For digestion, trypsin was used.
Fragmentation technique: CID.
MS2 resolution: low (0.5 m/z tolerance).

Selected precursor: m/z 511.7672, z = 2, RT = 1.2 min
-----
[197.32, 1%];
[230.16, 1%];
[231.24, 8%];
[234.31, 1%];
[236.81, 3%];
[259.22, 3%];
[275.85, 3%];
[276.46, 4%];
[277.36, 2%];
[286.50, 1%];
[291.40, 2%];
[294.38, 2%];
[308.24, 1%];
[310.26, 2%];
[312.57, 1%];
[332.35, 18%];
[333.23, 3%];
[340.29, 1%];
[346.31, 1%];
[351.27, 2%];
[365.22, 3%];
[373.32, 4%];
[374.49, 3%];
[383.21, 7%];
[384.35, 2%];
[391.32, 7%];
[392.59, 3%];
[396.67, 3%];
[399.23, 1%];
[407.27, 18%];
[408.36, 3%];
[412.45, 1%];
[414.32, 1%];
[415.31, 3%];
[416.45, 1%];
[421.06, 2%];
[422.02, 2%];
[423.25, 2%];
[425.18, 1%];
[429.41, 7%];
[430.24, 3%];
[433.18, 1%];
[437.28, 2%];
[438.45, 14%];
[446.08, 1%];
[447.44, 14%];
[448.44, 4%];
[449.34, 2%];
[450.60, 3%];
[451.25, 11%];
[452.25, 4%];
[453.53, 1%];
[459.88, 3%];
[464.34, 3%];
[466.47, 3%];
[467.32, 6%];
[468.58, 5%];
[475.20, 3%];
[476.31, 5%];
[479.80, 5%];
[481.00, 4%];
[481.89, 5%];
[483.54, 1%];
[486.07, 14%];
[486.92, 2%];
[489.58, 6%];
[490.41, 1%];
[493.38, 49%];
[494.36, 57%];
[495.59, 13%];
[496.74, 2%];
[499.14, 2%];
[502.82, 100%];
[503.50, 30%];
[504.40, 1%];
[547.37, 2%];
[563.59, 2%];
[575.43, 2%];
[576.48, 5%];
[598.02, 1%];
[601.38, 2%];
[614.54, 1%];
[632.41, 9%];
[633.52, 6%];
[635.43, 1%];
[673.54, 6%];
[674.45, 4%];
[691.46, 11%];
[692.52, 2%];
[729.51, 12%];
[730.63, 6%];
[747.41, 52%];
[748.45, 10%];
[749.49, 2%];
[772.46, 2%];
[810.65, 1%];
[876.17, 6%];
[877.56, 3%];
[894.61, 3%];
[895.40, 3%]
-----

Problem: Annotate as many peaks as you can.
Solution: 502.82 -> parent-H2O²⁺; 747.41 -> y7; 332.35 -> y3; 447.44 -> y4; 438.45 -> y8²⁺; 729.51 -> y7-H2O; 691.46 -> b6; 632.41 -> y6; 391.32 -> b3; 730.63 -> y7-H2O M+1; 576.48 -> b5; 373.32 -> b3-H2O; 259.22 -> b2-NH3; 692.52 -> b6 M+1

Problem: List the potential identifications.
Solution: FKDGKDGQK [almost certain]

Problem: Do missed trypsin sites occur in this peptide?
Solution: Total missed: 2 (after K2 and K5).

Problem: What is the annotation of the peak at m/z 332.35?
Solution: Identity of m/z 332.35: y3 - the last 3 residues (GQK), charge 1+.

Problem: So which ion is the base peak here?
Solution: The identity of the m/z 502.82 peak is parent-H2O²⁺: the whole peptide after loss of water.

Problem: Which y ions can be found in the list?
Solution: y3, y4, y6, y7 and y8.